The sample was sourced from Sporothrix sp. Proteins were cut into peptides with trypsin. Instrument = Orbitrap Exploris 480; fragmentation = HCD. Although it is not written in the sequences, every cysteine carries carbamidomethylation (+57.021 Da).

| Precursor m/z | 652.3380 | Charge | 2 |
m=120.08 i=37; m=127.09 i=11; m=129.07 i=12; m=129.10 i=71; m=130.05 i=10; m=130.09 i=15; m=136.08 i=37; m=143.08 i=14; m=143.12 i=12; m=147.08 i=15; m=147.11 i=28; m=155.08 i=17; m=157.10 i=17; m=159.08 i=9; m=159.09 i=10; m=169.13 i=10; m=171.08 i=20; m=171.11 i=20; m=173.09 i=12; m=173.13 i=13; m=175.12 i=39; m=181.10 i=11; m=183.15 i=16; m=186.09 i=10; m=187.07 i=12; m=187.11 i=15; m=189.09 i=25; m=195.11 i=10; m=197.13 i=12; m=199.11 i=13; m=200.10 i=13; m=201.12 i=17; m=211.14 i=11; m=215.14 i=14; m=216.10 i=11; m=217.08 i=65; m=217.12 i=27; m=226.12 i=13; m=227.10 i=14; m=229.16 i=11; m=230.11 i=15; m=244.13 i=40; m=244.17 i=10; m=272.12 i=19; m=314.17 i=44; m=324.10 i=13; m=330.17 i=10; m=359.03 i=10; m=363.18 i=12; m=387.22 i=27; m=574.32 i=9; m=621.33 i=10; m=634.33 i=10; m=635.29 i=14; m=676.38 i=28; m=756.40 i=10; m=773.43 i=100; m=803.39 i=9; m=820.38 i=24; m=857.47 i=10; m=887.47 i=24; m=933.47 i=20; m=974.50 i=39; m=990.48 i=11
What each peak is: y1+ +R 175.12 | y6+ 676.38 | y7+ +P 773.43 | y7++ 387.22 | y8+ +N 887.47 | y9+ +S 974.50 | b2+ +SE 217.08 | b3+ +I 330.17 | y7-NH3+ 756.40 | a2+ 189.09 | Y immonium 136.08
Candidates, best first:
- SEISNPPIYGAR (near certain, 99%)
Calculated monoisotopic mass: 1302.6568 Da; Explained intensity: 32%; Bonds covered: 6 of 11; Precursor neutral mass: 1302.661 Da; Order not shown by the fragments: S1-E2, P7-A11